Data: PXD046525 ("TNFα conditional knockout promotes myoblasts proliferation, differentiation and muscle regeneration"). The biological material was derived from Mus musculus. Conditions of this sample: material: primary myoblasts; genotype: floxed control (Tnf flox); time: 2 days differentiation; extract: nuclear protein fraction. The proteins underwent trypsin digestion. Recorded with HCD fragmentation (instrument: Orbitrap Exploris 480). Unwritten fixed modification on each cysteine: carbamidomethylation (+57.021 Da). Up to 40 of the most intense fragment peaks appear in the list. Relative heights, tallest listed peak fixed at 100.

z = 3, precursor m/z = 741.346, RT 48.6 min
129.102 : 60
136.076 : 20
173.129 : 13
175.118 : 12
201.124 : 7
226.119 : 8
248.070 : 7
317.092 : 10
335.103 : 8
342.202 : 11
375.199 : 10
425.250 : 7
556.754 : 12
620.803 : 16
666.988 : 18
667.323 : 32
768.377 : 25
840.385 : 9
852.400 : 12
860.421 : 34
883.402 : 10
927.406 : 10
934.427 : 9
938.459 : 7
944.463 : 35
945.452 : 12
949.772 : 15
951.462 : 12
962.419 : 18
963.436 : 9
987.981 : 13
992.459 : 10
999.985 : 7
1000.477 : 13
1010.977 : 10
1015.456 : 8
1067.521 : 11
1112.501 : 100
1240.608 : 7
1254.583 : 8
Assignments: imm. Y 136.08, y1 175.12, b2 248.07, b3-H2O 317.09, b3 335.10, y12^2 768.38, y14^2 860.42, y7 938.46, y16^2 944.46, y17^2 987.98, b18-H2O^2 1015.46
Hits:
#1 CSSPAPSPGKEWEEYTQIR: 0.90
PTMs: only the fixed ones
Monoisotopic mass: 2221.0110 Da
Backbone bonds with an ion: 6 of 18
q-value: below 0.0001
From protein: Actin-histidine N-methyltransferase (Setd3, Q91WC0)
Location: 36-54
Order not shown by the fragments: C1-S2, P4-A5, P6-S7, P8-W12, E13-I18